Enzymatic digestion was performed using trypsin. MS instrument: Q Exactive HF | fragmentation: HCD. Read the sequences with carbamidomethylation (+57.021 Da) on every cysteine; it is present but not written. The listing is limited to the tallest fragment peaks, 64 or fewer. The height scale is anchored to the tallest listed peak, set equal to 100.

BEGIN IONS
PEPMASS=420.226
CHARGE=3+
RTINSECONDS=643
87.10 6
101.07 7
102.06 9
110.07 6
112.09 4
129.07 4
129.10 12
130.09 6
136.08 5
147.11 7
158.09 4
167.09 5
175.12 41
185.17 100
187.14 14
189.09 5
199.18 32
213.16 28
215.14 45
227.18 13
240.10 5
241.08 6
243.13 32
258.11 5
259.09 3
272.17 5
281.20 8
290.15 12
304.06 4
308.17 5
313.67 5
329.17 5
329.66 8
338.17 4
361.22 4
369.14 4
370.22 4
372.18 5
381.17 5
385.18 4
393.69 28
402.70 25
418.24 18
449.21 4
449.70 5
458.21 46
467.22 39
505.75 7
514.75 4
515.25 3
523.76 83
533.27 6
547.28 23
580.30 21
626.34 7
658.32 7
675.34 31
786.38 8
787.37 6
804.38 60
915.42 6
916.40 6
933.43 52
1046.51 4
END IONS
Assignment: VLLEEQEKDR (prob. 99%)
Formula: C53H91N15O20; Calculated monoisotopic mass: 1257.6565 Da; Share of listed intensity explained: 84%; Bond coverage: 9 of 9; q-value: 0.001; Order not fixed by the main ion series: none
Fragment annotation: 101.07 is immonium Q, 102.06 is immonium E, 112.09 is immonium R-NH3, 158.09 is y1-NH3, 175.12 is y1, 185.17 is a2, 199.18 is LL-CO internal, 213.16 is b2, 215.14 is LE-CO internal, 227.18 is LL internal, 240.10 is EQ-H2O internal, 241.08 is EE-H2O internal, 243.13 is LE internal, 258.11 is EQ internal, 259.09 is EE internal, 290.15 is y2, 329.17 is y5-H2O 2+, 329.66 is y5-NH3 2+, 338.17 is y5 2+, 372.18 is LEE internal, 393.69 is y6-H2O 2+, 402.70 is y6 2+, 418.24 is y3, 458.21 is y7-H2O 2+, 467.22 is y7 2+, 514.75 is y8-H2O 2+, 515.25 is y8-NH3 2+, 523.76 is y8 2+, 547.28 is y4, 580.30 is y9 2+, 658.32 is y5-NH3, 675.34 is y5, 804.38 is y6, 915.42 is y7-H2O, 916.40 is y7-NH3, 933.43 is y7, 1046.51 is y8